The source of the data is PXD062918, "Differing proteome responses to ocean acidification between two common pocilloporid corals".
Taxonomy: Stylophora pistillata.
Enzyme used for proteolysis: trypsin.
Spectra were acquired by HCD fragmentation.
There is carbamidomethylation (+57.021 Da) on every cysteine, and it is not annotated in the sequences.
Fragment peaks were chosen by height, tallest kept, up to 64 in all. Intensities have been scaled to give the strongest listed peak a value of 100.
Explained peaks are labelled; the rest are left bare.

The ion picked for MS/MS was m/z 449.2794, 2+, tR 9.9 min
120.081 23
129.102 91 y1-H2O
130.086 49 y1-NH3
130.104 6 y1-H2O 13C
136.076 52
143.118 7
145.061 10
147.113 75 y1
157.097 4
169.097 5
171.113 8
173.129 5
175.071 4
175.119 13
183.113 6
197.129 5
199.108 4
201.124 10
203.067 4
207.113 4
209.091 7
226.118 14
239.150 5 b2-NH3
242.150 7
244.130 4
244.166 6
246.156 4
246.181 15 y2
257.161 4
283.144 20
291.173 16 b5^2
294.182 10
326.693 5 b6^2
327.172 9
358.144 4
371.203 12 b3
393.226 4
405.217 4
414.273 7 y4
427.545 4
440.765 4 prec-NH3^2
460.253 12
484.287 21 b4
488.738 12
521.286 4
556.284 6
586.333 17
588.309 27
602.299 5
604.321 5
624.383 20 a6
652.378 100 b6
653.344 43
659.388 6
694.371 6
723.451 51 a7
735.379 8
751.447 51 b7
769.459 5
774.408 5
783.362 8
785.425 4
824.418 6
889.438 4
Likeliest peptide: VRDIPAVK [firm, 99%]
Calculated monoisotopic mass: 896.5444 Da
Precursor error: -0.1 ppm
Bonds covered: 5 of 7
Protein: S-crystallin SL11 (AWC38_SpisGene19473, A0A2B4RD34)
Protein positions: 203-210
Measured neutral mass: 896.544 Da